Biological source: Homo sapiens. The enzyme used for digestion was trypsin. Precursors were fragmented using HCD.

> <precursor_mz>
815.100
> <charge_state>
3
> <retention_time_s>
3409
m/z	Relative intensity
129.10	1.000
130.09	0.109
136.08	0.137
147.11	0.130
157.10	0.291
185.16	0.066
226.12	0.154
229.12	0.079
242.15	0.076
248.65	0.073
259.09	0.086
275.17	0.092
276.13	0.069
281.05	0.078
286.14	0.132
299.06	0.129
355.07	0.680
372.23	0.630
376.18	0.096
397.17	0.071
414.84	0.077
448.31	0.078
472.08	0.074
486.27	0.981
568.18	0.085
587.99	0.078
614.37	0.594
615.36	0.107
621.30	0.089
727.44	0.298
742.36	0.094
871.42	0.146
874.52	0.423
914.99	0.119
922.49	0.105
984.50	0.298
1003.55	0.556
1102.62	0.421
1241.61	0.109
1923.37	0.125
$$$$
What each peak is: {"a2+": 129.10, "y4+": 486.27, "y3+": 372.23, "y5+": 614.37, "y8+": 1003.55, "y7+": 874.52, "y9+": 1102.62, "y6+": 727.44, "b9+": 984.50, "b2+": 157.10, "PQ internal": 226.12, "b8+": 871.42, "b3+": 286.14, "y1+": 147.11, "y15++": 914.99, "y1-NH3+": 130.09, "b11+": 1241.61, "VEF internal": 376.18, "b7+": 742.36, "y2+": 275.17, "b11++": 621.30, "EE internal": 259.09, "VE internal": 229.12, "LQ internal": 242.15, "b4-H2O+": 397.17}
Candidates, best first:
  GVEEAKQELQEVVEFLKNPQK with an M+1 precursor, probability 90%
Mods: none
Share of listed intensity explained: 78%
Bonds covered: 16 of 20
Taxon: Homo sapiens
Measured neutral mass: 2442.278 Da (M+1 peak)
Residues the ladder does not order: G1-V2, E4-K6, Q10-E11